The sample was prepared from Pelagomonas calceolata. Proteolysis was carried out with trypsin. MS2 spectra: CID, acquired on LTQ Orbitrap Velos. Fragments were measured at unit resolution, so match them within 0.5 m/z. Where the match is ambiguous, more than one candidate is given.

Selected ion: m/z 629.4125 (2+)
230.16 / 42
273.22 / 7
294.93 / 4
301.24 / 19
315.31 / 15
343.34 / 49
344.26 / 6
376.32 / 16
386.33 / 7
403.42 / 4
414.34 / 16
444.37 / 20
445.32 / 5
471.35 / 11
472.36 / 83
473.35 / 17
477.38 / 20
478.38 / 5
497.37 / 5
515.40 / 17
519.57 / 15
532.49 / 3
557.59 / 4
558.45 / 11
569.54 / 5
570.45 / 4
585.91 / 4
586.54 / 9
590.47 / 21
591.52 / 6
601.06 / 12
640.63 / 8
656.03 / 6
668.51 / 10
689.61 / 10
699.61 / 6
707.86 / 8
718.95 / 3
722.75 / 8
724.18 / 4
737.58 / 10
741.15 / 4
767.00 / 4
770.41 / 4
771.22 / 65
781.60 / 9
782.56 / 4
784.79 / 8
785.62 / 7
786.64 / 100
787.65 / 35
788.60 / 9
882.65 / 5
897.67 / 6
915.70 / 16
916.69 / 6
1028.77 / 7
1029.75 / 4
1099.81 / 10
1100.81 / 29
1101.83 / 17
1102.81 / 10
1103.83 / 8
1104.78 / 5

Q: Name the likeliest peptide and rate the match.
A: (+229.16)-LEPVLTK(+229.16) - confident

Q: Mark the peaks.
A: y(1) (376.32), y(2) (477.38), y(3) (590.47), y(4) (689.61), y(5) (786.64), y(6) (915.70), b(1) (343.34), b(2) (472.36), b(3) (569.54), b(4) (668.51), b(5) (781.60), b(6) (882.65), y(6)-H2O (897.67), a(1) (315.31), a(2) (444.37), b(2) isotope (473.35), y(2) isotope (478.38), y(3) isotope (591.52), b(5) isotope (782.56), y(5) isotope (787.65), y(6) isotope (916.69)

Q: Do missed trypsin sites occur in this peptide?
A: No missed sites.

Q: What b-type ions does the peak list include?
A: b1, b2, b3, b4, b5 and b6.